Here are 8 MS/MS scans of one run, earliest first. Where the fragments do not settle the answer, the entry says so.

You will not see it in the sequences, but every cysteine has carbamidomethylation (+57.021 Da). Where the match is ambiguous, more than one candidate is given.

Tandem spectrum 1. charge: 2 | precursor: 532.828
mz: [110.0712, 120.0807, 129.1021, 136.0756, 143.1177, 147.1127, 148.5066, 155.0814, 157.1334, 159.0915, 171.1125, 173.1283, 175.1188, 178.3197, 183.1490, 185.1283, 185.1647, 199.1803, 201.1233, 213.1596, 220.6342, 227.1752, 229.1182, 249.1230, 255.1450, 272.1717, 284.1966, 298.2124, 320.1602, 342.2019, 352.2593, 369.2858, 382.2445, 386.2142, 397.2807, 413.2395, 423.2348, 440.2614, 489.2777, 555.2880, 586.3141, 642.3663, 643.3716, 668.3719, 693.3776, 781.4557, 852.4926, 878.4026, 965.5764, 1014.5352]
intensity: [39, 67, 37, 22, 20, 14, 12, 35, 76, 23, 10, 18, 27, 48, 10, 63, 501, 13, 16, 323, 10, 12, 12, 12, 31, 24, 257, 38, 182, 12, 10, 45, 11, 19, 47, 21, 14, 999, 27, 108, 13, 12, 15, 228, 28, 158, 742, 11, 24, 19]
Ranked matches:
#1 VIAILDPAPR: 99%
Explained intensity: 84%
Precursor neutral mass: 1063.641 Da
Explained peaks: {"internal IA-CO": 157.13, "y1": 175.12, "internal IA": 185.13, "a2": 185.16, "internal IL-CO": 199.18, "internal LD-CO": 201.12, "b2": 213.16, "internal IL": 227.18, "internal LD": 229.12, "y2-NH3": 255.15, "y2": 272.17, "b3": 284.20, "internal IAI": 298.21, "internal ILD": 342.20, "a4": 369.29, "b4": 397.28, "internal AILD": 413.24, "y4-NH3": 423.23, "y4": 440.26, "y5": 555.29, "y6": 668.37, "y7": 781.46, "y8": 852.49, "y9": 965.58}

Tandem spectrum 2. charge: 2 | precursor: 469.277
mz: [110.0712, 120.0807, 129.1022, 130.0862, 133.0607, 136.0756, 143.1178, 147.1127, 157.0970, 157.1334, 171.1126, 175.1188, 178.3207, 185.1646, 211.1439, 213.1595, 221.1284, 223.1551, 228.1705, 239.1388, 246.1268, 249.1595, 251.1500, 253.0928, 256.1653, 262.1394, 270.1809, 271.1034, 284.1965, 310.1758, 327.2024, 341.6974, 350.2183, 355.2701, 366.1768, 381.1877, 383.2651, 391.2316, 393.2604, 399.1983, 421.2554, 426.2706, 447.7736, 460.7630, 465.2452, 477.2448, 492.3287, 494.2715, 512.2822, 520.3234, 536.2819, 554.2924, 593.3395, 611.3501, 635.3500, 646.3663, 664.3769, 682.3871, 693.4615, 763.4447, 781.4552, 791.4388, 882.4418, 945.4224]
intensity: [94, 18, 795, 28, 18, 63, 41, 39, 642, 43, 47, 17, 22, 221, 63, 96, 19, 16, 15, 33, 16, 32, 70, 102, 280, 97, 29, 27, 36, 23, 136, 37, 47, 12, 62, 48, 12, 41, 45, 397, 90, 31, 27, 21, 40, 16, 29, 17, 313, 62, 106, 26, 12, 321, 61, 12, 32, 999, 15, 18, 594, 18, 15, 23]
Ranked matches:
#1 (+43.01)-IVAVLHDK: 85%
Explained intensity: 88%
Precursor neutral mass: 936.539 Da
Explained peaks: {"imm(H)": 110.07, "a1": 129.10, "y1-NH3": 130.09, "internal VA-CO": 143.12, "y1": 147.11, "b1": 157.10, "internal VA": 171.11, "internal VL-CO": 185.16, "internal VL": 213.16, "internal LH-CO": 223.16, "a2": 228.17, "internal LH": 251.15, "internal HD": 253.09, "b2": 256.17, "y2": 262.14, "internal VAV": 270.18, "internal AVL": 284.20, "b3": 327.20, "y6²⁺": 341.70, "internal VLH": 350.22, "internal LHD": 366.18, "y3-H2O": 381.19, "internal VAVL": 383.27, "y7²⁺": 391.23, "y3": 399.20, "internal AVLH": 421.26, "b4": 426.27, "parent-NH3²⁺": 460.76, "internal VLHD": 465.25, "y4-H2O": 494.27, "y4": 512.28, "y5-H2O": 593.34, "y5": 611.35, "y6-H2O": 664.38, "y6": 682.39, "y7-H2O": 763.44, "y7": 781.46, "b7": 791.44}

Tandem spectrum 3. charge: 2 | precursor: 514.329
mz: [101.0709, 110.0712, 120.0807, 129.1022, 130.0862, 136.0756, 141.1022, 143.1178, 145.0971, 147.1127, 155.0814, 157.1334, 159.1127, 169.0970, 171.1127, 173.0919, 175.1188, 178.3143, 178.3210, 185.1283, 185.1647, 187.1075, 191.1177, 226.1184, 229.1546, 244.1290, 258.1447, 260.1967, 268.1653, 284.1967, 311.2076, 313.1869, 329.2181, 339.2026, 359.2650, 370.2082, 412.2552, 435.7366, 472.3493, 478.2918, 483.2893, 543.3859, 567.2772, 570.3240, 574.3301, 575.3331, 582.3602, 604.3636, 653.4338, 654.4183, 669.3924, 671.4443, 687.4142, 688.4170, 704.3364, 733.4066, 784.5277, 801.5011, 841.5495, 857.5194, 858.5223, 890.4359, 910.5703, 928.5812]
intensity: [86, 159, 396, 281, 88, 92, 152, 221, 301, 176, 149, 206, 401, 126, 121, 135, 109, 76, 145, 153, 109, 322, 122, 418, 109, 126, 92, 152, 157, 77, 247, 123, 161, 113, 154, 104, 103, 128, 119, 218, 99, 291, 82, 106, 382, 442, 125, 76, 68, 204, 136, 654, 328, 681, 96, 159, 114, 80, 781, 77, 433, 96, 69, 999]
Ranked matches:
#1 VSGIQALVLK: 99%
Explained intensity: 53%
Precursor neutral mass: 1026.643 Da
Explained peaks: {"imm(Q)": 101.07, "y1-H2O": 129.10, "y1-NH3": 130.09, "internal GI-CO": 143.12, "y1": 147.11, "internal AL-CO": 157.13, "a2": 159.11, "b2-H2O": 169.10, "internal GI": 171.11, "internal AL": 185.13, "b2": 187.11, "b3-H2O": 226.12, "b3": 244.13, "internal SGI": 258.14, "y2": 260.20, "internal ALV": 284.20, "internal IQA": 313.19, "b4-H2O": 339.20, "y3": 359.27, "internal GIQA": 370.21, "internal QALV": 412.26, "y4": 472.35, "y5": 543.39, "y6-NH3": 654.42, "b7": 669.39, "y6": 671.44, "y7": 784.53, "y8": 841.55, "y9-H2O": 910.57, "y9": 928.58}

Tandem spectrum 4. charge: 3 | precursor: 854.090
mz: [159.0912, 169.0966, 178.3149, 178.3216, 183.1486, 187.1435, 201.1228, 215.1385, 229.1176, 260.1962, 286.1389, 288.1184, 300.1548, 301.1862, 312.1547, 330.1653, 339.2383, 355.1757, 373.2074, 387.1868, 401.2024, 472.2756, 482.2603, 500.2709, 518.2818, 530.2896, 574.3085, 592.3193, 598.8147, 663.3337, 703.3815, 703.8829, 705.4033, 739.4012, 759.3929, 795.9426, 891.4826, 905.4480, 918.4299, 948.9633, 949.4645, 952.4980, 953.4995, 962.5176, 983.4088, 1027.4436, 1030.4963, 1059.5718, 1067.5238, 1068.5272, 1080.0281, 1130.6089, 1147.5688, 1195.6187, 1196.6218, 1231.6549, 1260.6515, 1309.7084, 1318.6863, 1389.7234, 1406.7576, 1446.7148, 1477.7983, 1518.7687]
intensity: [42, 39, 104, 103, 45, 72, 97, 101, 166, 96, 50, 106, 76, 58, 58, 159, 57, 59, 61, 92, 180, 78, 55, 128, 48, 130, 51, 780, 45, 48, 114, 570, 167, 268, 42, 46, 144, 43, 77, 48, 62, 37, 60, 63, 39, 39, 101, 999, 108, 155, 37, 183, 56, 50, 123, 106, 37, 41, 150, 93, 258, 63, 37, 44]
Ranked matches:
#1 LTDAVYSYGAEASTAPAWIPGHGPK isolated at M+1: 99%
Explained intensity: 59%
Precursor neutral mass: 2559.248 Da (M+1 peak)
Explained peaks: {"imm(W)": 159.09, "internal AP": 169.10, "a2": 187.14, "b2": 215.14, "internal DAV": 286.14, "internal TDA": 288.12, "y3": 301.19, "b3-H2O": 312.15, "b3": 330.17, "internal PAW": 355.18, "a4": 373.21, "internal TDAV": 387.19, "b4": 401.20, "a5": 472.28, "b5-H2O": 482.26, "b5": 500.27, "y10²⁺": 530.29, "y6": 592.32, "b6": 663.33, "y7": 705.40, "y8": 891.48, "y18²⁺": 905.45, "y19²⁺": 948.96, "y19²⁺+i": 949.46, "y9": 962.52, "y20²⁺": 1030.50, "y10": 1059.57, "y21²⁺": 1080.03, "y11": 1130.61, "y12": 1231.65, "y13": 1318.69, "y14": 1389.72, "y15": 1518.77}

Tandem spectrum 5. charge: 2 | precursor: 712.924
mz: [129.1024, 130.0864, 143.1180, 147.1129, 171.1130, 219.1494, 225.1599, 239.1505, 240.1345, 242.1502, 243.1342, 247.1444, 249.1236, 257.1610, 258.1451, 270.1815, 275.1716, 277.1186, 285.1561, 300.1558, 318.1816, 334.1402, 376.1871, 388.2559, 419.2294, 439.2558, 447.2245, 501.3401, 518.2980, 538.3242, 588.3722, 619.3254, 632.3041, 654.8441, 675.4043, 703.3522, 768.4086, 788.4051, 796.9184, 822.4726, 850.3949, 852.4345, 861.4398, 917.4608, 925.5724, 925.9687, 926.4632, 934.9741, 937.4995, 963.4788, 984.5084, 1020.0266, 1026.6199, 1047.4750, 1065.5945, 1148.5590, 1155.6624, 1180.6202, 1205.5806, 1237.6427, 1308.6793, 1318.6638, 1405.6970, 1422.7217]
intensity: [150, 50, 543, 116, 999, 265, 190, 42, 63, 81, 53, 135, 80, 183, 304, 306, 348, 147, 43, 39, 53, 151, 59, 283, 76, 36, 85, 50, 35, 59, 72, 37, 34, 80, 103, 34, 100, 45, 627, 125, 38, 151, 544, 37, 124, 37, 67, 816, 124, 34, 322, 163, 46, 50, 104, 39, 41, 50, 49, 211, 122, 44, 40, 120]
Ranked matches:
#1 GVIETPVELVIKQ: 35%
#2 GVIETPVELVLKQ: 35%
Precursor neutral mass: 1423.833 Da
Explained peaks under the best match: {"a2": 129.10, "y2-H2O": 257.16, "y2-NH3": 258.15, "b3": 270.18, "y2": 275.17, "y3": 388.26, "y12-H2O²⁺": 675.40, "y8": 925.57, "y9": 1026.62, "y10": 1155.66}

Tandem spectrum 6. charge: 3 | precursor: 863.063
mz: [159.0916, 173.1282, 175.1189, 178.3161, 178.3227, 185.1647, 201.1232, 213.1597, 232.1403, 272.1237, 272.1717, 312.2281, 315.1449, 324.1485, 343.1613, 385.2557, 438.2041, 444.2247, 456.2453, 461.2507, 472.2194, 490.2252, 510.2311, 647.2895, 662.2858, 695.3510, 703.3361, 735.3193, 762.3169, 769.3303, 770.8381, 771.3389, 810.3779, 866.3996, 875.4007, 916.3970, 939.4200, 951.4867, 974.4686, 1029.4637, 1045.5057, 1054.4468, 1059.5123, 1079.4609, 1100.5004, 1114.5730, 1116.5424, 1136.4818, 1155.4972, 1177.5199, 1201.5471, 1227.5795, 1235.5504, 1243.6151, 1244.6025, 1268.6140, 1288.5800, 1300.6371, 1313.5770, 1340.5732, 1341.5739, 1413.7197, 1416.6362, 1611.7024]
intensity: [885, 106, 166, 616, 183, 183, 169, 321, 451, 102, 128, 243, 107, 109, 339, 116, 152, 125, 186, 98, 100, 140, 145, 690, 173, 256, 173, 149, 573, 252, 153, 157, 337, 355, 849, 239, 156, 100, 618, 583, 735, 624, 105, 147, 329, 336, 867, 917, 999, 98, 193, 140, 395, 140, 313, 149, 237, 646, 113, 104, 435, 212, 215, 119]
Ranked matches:
#1 RDFYIDEDTWQAAVIDHYDGR isolated at M+2: 99%
Explained intensity: 60%
Precursor neutral mass: 2586.167 Da (M+2 peak)
Explained peaks: {"imm(W)": 159.09, "y1": 175.12, "internal VI-CO": 185.16, "internal VI": 213.16, "y2": 232.14, "y5-H2O²⁺": 315.14, "y5²⁺": 324.15, "y7²⁺": 438.20, "y4": 510.23, "y5": 647.29, "b10-H2O²⁺": 662.29, "b5": 695.35, "b11²⁺": 735.32, "y6": 762.32, "b12²⁺": 770.84, "b12²⁺+i": 771.34, "b6": 810.38, "y7": 875.40, "b7": 939.42, "y8": 974.47, "b17-H2O²⁺": 1029.46, "y9": 1045.51, "b8": 1054.45, "y10": 1116.54, "b9": 1155.50, "b19²⁺": 1177.52, "y11-NH3": 1227.58, "y11": 1244.60, "a10": 1313.58, "b10": 1341.57, "b13": 1611.70}

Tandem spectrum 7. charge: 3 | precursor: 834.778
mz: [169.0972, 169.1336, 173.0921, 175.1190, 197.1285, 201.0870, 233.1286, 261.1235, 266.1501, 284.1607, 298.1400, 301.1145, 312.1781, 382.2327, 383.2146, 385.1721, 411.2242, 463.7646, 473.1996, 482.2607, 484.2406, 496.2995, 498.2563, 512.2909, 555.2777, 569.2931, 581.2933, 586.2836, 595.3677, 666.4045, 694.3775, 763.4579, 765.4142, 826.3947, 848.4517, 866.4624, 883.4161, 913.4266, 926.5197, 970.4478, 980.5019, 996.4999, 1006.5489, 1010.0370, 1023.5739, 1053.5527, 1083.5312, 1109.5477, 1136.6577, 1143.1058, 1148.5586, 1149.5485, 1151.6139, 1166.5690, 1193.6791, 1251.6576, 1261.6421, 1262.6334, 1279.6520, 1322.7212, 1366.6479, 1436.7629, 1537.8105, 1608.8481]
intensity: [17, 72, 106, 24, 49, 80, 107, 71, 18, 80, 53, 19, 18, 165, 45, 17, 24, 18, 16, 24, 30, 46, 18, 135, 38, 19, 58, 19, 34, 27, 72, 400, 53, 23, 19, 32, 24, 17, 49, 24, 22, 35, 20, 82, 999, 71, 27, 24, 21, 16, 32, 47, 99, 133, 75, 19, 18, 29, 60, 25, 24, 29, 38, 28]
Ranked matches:
#1 AEPVSPAELATNEGIPYPAVIAHR: 90%
Explained intensity: 81%
Precursor neutral mass: 2501.312 Da
Explained peaks: {"internal PA": 169.10, "internal PV-CO": 169.13, "a2": 173.09, "y1": 175.12, "internal PV": 197.13, "b2": 201.09, "internal PY-CO": 233.13, "internal PY": 261.12, "internal PVS-H2O": 266.15, "internal PVS": 284.16, "b3": 298.14, "internal NEG": 301.11, "y2": 312.18, "y7²⁺": 382.23, "y3": 383.21, "internal SPAE": 385.17, "internal PAEL": 411.22, "y8²⁺": 463.76, "internal PAELA": 482.26, "b5": 484.24, "y4": 496.30, "y9²⁺": 512.29, "b6": 581.29, "y5": 595.37, "y6": 666.40, "y7": 763.46, "y8": 926.52, "y9-NH3": 1006.55, "y19²⁺": 1010.04, "y9": 1023.57, "y20²⁺": 1053.55, "y10": 1136.66, "y22-NH3²⁺": 1143.11, "y22²⁺": 1151.61, "y11": 1193.68, "parent²⁺": 1251.66, "y12": 1322.72, "b14": 1366.65, "y13": 1436.76, "y14": 1537.81, "y15": 1608.85}

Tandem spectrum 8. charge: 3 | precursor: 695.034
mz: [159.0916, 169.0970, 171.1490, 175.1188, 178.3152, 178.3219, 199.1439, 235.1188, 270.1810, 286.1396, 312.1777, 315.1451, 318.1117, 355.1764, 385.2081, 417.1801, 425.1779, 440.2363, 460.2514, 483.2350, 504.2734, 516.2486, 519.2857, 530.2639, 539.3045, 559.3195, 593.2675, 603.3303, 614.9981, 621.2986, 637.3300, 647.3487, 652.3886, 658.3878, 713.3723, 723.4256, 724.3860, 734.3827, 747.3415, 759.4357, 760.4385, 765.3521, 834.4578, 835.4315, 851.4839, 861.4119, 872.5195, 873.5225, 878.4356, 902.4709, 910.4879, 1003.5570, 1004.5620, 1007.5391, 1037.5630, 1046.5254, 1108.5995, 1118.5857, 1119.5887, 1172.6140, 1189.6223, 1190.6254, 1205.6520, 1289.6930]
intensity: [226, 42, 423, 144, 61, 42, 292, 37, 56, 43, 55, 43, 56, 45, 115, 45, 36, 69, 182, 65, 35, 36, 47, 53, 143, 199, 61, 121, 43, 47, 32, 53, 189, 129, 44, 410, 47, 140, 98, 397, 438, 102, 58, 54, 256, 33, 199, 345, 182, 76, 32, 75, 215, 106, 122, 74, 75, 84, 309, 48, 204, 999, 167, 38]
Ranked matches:
#1 (+43.01)-TPHDVTALPAWQALVQHR: 65%
Precursor neutral mass: 2082.080 Da
Explained peaks: {"imm(W)": 159.09, "y1": 175.12, "y2": 312.18, "internal PAW": 355.18, "y3": 440.24, "internal PAWQ": 483.24, "y8²⁺": 519.29, "y4": 539.30, "b5": 593.27, "y10²⁺": 603.33, "internal PHDVTA": 621.30, "y5": 652.39, "y6": 723.43, "b7-H2O": 747.34, "b7": 765.35, "y7-NH3": 834.46, "y7": 851.48, "b8": 878.44, "y8": 1037.56, "b10": 1046.53, "y9": 1108.60, "y10": 1205.65}

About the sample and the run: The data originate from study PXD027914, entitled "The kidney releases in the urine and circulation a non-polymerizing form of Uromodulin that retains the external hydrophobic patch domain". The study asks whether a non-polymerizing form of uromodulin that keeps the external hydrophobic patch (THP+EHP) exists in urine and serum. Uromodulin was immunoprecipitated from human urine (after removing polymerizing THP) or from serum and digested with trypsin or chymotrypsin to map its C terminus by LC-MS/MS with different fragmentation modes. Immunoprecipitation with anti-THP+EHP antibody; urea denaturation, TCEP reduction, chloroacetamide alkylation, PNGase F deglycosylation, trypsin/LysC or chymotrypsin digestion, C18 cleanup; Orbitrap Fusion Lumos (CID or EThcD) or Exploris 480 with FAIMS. Conditions of this sample: organism: Homo sapiens; method: Orbitrap Fusion Lumos, trypsin digest, EThcD. Proteolytic enzyme: trypsin. Fragmentation by HCD.